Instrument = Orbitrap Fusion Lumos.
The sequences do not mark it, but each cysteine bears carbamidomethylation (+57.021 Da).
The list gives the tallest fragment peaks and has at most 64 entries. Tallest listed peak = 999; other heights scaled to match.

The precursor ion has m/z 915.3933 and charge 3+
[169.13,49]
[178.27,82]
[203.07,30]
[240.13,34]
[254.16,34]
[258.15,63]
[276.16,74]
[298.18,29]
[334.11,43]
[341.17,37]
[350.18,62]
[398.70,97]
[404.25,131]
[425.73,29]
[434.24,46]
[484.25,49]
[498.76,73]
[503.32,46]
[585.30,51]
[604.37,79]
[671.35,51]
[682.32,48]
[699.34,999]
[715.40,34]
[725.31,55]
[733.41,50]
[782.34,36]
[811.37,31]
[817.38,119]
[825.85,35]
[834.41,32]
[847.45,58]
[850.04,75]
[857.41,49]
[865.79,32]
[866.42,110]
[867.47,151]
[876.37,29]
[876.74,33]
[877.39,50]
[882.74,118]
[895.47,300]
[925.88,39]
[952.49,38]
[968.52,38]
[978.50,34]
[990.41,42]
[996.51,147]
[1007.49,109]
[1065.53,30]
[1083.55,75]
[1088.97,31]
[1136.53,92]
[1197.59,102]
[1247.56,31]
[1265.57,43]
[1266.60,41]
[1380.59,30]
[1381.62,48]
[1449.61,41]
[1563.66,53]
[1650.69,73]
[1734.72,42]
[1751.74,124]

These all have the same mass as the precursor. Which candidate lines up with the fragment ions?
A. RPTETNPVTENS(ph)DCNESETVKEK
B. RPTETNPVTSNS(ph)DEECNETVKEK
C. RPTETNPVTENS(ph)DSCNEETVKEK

RPTETNPVTSNS(ph)DEECNETVKEK, candidate B.

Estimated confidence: firm
Identified fragments: b2 = 254.16, y2-H2O = 258.15, y2 = 276.16, int PVT = 298.18, b6-H2O(2+) = 341.17, b6(2+) = 350.18, b7(2+) = 398.70, y3 = 404.25, b4 = 484.25, b9(2+) = 498.76, y4 = 503.32, b5 = 585.30, y5 = 604.37, a6 = 671.35, b6-NH3 = 682.32, b6 = 699.34, y6-H2O = 715.40, y12-H3PO4(2+) = 725.31, y6 = 733.41, y13-H3PO4(2+) = 782.34, y14-H3PO4(2+) = 825.85, y7 = 847.45, a8 = 867.47, y15-H3PO4(2+) = 876.37, parent-H3PO4(3+) = 882.74, b8 = 895.47, a9 = 968.52, b9-H2O = 978.50, b9 = 996.51, y8 = 1007.49, b10-H2O = 1065.53, b10 = 1083.55, y9 = 1136.53, b11 = 1197.59, y10-H2O = 1247.56, y10 = 1265.57, y11 = 1380.59, y12-H3PO4 = 1449.61, y13-H3PO4 = 1563.66, y14-H3PO4 = 1650.69, y15-H3PO4 = 1751.74